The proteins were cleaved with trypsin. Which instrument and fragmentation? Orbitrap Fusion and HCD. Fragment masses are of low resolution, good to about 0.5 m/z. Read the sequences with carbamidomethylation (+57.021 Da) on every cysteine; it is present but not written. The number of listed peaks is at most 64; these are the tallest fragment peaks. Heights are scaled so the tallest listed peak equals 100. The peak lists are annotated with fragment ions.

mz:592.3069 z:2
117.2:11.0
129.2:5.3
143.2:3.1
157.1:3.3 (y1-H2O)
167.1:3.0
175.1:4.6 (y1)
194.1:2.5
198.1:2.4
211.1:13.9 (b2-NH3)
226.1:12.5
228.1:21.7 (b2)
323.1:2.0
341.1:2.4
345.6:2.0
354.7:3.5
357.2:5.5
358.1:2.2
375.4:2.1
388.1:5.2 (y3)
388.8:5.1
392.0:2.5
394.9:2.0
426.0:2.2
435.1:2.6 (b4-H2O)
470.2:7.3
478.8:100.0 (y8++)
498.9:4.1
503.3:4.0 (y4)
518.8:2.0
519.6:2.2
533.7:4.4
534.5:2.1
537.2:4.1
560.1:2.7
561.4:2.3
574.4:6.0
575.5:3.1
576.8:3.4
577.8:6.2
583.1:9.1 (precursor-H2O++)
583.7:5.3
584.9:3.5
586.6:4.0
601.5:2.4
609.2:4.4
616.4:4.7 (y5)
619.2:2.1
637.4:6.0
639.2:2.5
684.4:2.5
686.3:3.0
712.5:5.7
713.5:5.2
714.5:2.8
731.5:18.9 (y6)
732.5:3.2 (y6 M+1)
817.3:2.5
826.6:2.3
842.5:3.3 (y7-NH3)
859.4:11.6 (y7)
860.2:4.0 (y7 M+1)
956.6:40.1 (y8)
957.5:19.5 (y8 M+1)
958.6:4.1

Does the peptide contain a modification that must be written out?
Nope.

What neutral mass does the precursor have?
The calculation (m/z − 1.00728) × 2 returns 1182.599 Da.

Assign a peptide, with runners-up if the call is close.
VQPQDIDNVR 0.99

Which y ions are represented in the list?
y1, y3, y4, y5, y6, y7 and y8.

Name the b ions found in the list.
b2.